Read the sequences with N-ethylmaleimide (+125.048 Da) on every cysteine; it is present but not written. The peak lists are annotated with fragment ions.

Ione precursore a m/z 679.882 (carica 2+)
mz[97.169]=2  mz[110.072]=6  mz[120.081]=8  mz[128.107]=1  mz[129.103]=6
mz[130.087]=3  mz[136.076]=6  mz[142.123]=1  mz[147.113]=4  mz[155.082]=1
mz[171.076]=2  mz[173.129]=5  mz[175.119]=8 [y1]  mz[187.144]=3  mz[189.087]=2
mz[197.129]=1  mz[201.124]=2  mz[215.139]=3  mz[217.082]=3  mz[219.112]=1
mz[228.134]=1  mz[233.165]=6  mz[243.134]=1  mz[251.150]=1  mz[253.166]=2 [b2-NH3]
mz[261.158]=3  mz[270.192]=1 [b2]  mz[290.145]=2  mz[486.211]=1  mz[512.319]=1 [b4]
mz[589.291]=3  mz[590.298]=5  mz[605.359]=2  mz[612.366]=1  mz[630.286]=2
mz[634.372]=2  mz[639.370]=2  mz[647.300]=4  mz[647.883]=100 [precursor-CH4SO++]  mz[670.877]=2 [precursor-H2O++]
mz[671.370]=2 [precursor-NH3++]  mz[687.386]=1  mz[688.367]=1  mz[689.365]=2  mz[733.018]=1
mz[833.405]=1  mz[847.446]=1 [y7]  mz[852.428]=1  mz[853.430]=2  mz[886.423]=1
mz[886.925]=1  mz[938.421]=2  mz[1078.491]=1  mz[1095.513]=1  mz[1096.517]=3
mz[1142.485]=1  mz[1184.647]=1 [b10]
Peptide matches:
1) LRLEVNM(ox)QALR (90%)
Modified residues: oxidation on M7 | Chemical formula: C57H103N19O17S | Monoisotopic mass: 1357.7500 Da | Intensity explained: 50% | Bond coverage: 3 of 10 | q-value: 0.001 | Precursor neutral mass: 1357.749 Da

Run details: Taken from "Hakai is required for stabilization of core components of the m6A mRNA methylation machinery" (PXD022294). Source species: Drosophila melanogaster. The sample: strain: S2R+; material: cells; genotype: control knockdown (lacZ dsRNA). The protein sample was treated with trypsin for digestion. How were the spectra acquired? On Q Exactive Plus, using HCD.